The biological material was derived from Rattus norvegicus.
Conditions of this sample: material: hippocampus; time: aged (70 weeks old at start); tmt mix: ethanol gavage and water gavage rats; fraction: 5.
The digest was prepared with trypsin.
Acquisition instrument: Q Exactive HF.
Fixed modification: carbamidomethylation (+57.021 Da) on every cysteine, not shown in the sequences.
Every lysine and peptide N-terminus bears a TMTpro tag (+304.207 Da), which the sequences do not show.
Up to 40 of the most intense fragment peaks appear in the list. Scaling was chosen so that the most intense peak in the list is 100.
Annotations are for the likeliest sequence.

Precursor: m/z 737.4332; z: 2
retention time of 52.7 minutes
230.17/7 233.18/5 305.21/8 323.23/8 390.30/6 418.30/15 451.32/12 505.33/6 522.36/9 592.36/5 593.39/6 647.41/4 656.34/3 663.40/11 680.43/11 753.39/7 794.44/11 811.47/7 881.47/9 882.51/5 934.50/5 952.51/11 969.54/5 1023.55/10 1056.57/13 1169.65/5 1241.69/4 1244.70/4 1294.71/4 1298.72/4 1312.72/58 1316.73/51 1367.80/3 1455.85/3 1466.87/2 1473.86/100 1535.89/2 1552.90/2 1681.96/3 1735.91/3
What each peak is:
- 1473.86: prec
- 418.30: b1
- 1056.57: y8
- 451.32: y1
- 952.51: b7
- 680.43: y4
- 663.40: b4
- 794.44: b5
- 1023.55: b8
- 881.47: b6
- 522.36: y2
- 305.21: whole tag
- 811.47: y5
- 390.30: a1
- 593.39: y3
- 505.33: b2
- 969.54: y7
- 934.50: b7-H2O
- 592.36: b3
- 882.51: y6
Candidates, best first:
1) LSSAMSAAK (confidence 99%)
PTMs: only the fixed ones | Mass error: +0.0 ppm | Intensity explained: 59% | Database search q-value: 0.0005 | Species: Rattus norvegicus